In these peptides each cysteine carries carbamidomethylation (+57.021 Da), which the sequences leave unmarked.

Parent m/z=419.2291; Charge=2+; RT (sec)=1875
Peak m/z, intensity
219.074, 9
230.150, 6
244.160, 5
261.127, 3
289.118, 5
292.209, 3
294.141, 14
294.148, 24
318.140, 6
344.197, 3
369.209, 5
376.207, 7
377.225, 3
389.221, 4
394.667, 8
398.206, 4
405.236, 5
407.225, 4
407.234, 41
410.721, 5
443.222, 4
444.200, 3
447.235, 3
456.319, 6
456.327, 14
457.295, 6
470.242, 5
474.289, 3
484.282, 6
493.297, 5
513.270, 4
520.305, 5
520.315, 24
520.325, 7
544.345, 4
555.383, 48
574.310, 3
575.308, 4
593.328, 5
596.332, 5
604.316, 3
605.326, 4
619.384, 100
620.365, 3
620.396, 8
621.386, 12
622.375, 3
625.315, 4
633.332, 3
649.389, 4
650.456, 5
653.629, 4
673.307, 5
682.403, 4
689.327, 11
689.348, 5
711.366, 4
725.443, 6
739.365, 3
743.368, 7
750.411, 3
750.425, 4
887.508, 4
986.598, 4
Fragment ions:
294.148,y2
407.234,y3
520.315,y4
619.384,y5
750.425,y6
230.150,y2-CH4SO
389.221,y3-H2O
456.319,y4-CH4SO
555.383,y5-CH4SO
410.721,precursor-NH3++
Suggested sequence: SMVLIM[+15.9949]K (confidence 0.98)
PTMs: oxidation on M6; Formula: C36H68N8O10S2; Intensity explained: 48%; Protein: Small ribosomal subunit protein uS10 (rps10, A0ABY6HK25); Precursor neutral mass: 836.444 Da; Residues the ladder does not order: M6-K7

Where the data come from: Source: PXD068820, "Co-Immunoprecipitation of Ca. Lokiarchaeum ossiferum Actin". Material from Candidatus Lokiarchaeum ossiferum was analysed. The study asks which proteins interact with the archaeal actin homologue (Lokiactin) in the Asgard archaeon Candidatus Lokiarchaeum ossiferum, as part of work on actin-dependent protrusion dynamics and crawling motility. Formaldehyde-crosslinked enrichment cultures were lysed, and Lokiactin complexes were immunoprecipitated with an anti-Lokiactin antibody, with IgG beads as the negative control, in replicate pull-downs. Recorded for this sample: material: formaldehyde-crosslinked cell lysate; treatment: IgG beads (control); extract: immunoprecipitation, on-bead digest. Proteolytic enzyme: trypsin. The instrument used was timsTOF HT.